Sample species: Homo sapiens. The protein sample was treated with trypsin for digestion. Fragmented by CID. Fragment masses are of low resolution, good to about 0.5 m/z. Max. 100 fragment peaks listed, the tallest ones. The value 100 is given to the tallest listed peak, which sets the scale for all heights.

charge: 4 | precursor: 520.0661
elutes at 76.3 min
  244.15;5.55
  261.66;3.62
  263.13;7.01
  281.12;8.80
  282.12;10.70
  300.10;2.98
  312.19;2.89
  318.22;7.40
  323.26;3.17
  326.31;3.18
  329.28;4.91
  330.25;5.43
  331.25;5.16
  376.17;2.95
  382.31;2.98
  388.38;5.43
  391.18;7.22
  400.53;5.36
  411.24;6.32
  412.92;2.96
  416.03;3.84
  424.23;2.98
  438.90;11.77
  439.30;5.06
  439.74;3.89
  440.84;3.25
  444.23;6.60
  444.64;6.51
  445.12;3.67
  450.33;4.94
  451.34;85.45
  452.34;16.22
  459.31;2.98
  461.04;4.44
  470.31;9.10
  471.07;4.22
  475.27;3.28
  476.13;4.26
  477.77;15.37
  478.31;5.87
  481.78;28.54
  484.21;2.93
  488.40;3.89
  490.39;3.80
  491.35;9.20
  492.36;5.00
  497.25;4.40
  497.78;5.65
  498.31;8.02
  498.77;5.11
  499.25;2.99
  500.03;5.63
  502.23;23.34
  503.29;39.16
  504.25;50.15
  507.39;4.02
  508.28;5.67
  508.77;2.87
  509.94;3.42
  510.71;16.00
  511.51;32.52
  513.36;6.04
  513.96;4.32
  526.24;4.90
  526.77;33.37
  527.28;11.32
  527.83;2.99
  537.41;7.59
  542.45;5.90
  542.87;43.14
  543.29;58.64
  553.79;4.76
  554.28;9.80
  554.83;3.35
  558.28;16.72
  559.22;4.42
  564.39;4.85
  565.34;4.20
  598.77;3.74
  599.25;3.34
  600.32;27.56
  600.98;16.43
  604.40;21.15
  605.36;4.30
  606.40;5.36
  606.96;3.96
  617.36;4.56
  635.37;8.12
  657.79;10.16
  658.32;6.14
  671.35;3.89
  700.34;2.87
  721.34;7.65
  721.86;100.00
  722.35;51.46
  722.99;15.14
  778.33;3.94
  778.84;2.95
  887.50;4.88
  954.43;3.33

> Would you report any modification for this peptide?
Yes; a TMTpro tag on the N-terminus, a TMTpro tag on K2 and a TMTpro tag on K10.

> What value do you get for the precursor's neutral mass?
2076.235 Da = 4 × (m/z − 1.00728).

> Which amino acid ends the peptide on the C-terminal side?
Lysine, symbol K.

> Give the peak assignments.
  451.34 y1 +K[TMTpro]
  635.37 y3 +LA
  470.31 b3²⁺ +[TMTpro]-SK[TMTpro]D
  526.77 b4²⁺ +I
  600.32 b5²⁺ +F
  657.79 b6²⁺ +D
  721.86 b7²⁺ +Q
  504.25 y2-H2O or y6-H2O²⁺
  452.34 y1 13C

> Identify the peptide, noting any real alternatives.
[TMTpro]-SK[TMTpro]DIFDQLAK[TMTpro]
Match confidence: secure

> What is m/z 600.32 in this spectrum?
The ion b5²⁺ accounts for m/z 600.32: the first 5 residues (SKDIF), charge 2+.

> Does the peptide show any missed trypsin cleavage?
1 (after K2).

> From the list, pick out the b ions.
b3, b4, b5, b6 and b7.

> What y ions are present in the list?
y1 and y3.